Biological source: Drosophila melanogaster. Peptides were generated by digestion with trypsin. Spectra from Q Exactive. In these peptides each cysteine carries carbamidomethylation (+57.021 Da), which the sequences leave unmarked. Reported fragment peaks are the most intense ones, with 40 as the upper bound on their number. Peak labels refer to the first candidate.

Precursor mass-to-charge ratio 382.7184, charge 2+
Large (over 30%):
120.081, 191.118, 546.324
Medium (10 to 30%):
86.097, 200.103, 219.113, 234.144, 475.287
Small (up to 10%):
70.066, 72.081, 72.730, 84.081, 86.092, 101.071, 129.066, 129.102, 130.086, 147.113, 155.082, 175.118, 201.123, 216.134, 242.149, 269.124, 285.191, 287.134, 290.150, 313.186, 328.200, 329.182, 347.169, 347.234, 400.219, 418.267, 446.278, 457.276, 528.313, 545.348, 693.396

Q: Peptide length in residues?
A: Length: 8 residues.

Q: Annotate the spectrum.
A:
y1 +K	147.11
y2 +S	234.14
y4 +AI	418.27
y5 +G	475.29
y6 +A	546.32
y7 +F	693.40
b2 +AF	219.11
b3 +A	290.15
b4 +G	347.17
y1-H2O	129.10
y1-NH3	130.09
y2-H2O	216.13
y4-NH3^2	201.12
y5-H2O	457.28
y6-H2O	528.31
a2	191.12
internal AG-CO	101.07
internal AG	129.07
internal AGA	200.10
internal GAI	242.15
internal AGAI	313.19
internal GAIS	329.18
immonium K-NH3	84.08
immonium L/I	86.10
immonium F	120.08

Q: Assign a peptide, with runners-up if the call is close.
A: AFAGAISK
Confidence: 0.99
Alternative assignments: n/a

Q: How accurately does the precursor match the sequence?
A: Compared with the calculated m/z (382.7187), the error amounts to -0.8 ppm.

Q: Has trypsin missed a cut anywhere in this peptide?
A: Missed sites: 0.

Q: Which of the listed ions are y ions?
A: y1, y2, y4, y5, y6 and y7.